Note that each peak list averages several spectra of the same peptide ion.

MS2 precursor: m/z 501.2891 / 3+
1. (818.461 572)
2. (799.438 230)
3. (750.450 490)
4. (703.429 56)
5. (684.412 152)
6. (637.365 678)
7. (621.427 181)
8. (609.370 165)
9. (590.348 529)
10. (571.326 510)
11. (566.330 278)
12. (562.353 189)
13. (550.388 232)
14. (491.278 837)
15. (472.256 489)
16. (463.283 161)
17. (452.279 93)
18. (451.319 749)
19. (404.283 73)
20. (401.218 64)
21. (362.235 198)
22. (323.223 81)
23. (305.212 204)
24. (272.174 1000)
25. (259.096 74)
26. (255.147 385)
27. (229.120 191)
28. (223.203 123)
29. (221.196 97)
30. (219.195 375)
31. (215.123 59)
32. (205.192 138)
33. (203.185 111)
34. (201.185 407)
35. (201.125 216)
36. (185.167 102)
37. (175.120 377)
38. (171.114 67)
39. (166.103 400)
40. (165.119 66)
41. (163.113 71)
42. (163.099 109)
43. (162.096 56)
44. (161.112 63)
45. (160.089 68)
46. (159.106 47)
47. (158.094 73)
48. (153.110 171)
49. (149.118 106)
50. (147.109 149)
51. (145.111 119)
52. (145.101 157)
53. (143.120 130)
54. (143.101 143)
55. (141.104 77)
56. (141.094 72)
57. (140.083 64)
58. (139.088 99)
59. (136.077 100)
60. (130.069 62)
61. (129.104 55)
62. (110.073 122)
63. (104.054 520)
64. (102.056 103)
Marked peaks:
* 102.056 = imm. E
* 143.120 = internal-VA-28
* 158.094 = y1-17
* 171.114 = internal-VA
* 175.120 = y1
* 201.125 = internal-EV-28
* 229.120 = internal-EV
* 255.147 = y2-17
* 272.174 = y2
* 305.212 = whole tag
* 362.235 = b1
* 401.218 = y3
* 463.283 = a2
* 472.256 = y4
* 491.278 = b2
* 562.353 = a3
* 571.326 = y5
* 590.348 = b3
* 684.412 = y6
* 703.429 = b4
* 799.438 = y7
* 818.461 = b5
Sequence: [+304.2054]-GEVLDIVAEPR
Certainty: 0.99
Mods: an iTRAQ 8-plex tag on the N-terminus
Explained intensity: 48%
Backbone bonds with an ion: 10 of 10
Protein: Exoribonuclease 2 (rnb, P30850)
Residues the ladder does not order: none

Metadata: Biological source: Escherichia coli. The spectra were recorded with HCD fragmentation.